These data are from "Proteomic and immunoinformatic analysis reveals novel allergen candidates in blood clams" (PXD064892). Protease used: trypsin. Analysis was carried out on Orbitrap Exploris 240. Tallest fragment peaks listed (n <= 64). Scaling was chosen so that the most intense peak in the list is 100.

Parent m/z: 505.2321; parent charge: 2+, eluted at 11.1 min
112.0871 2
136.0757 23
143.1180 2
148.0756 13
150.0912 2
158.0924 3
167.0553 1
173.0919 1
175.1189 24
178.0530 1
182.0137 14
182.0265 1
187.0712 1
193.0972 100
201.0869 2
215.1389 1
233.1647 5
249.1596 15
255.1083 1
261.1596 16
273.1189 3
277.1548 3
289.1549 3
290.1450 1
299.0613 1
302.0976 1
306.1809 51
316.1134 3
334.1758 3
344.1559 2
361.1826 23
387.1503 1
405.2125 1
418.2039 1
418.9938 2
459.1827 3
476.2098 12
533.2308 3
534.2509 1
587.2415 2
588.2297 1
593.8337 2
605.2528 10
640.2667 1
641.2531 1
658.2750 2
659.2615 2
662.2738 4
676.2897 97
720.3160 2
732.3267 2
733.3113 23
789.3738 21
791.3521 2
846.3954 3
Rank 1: [+57.0215]-YIAEDADR (prob. 75%)
Ion assignments:
193.0972,a1
676.2897,y6
306.1809,a2
175.1189,y1
361.1826,y3
136.0757,imm. Y
789.3738,y7
476.2098,y4
605.2528,y5
334.1758,b2
273.1189,y2-NH3
316.1134,int(AED)
158.0924,y1-NH3
459.1827,y4-NH3
659.2615,y6-NH3
587.2415,y5-H2O
201.0869,int(AE)
344.1559,y3-NH3
720.3160,b6
112.0871,imm. R-NH3
658.2750,y6-H2O
302.0976,int(DAD)
173.0919,int(AE-CO)
534.2509,b4
405.2125,b3
387.1503,int(AEDA)
290.1450,y2
187.0712,int(DA)
588.2297,y5-NH3